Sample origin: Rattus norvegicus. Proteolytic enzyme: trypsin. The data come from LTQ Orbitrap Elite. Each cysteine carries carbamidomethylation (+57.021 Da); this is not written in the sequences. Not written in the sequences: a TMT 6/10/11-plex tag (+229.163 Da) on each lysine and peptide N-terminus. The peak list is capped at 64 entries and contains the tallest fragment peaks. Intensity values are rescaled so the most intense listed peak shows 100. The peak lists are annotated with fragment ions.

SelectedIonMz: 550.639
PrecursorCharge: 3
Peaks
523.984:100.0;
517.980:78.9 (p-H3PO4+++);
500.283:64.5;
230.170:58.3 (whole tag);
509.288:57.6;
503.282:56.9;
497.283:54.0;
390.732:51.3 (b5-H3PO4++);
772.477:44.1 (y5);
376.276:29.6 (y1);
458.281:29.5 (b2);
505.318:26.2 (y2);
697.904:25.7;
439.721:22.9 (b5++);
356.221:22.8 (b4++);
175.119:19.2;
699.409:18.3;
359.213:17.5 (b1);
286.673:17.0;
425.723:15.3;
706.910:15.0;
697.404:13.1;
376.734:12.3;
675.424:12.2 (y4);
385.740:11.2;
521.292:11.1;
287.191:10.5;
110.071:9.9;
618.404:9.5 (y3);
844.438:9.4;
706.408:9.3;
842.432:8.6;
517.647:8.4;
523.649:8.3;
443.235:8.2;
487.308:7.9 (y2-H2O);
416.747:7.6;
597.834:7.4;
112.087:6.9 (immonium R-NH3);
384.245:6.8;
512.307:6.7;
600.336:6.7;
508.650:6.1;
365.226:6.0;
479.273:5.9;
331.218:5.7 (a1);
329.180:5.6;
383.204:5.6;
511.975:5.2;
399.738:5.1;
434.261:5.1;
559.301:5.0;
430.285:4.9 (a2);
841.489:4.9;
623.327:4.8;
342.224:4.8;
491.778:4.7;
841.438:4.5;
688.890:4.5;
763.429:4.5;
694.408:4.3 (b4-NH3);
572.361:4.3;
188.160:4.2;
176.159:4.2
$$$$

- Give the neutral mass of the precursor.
  Mass (neutral) 1648.895 Da, computed as (m/z − 1.00728) × 3.

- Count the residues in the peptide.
  Residues: 10.

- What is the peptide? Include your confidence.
  EVPRS[Phospho]PGIEK
Est. probability: 0.99

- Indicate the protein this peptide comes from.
  Proline-rich coiled-coil 2B (Prrc2b, D3ZZ51), residues 551 to 560.

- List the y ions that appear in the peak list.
  y1, y2, y3, y4 and y5.

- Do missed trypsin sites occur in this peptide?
  The peptide has 1, after R4.

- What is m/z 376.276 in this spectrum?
  The peak at m/z 376.276 is y1: the last residue (K), charge 1+.